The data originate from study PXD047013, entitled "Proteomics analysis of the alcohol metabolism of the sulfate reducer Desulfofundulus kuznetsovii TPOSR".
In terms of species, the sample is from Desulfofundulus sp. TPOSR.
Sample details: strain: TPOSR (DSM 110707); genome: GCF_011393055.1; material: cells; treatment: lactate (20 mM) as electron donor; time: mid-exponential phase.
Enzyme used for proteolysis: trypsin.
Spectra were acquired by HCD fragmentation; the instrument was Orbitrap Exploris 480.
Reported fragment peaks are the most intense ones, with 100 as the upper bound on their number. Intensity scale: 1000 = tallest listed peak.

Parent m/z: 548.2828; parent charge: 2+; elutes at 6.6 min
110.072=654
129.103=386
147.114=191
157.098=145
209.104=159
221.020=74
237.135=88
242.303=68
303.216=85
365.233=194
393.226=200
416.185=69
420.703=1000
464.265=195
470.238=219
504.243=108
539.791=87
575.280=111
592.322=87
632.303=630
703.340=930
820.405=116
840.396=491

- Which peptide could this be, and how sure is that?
    GVVHAGAGGNEK [0.99]

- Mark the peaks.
  420.70,y9++
703.34,y8
110.07,imm H
632.30,y7
840.40,y9
129.10,a2
470.24,y10++
393.23,b4
464.27,b5
365.23,a4
147.11,y1
209.10,int HA
157.10,b2
820.41,b10
575.28,y6
504.24,y5
237.14,int VH
592.32,b7

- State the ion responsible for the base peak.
  mz=420.703; ion=y9++; description=the last 9 residues (HAGAGGNEK), charge 2+

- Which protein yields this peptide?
  Septum site-determining protein MinC (SAMN02745219_01490, A0A1M6FJP7, Desulfofundulus thermosubterraneus), residues 69 to 80.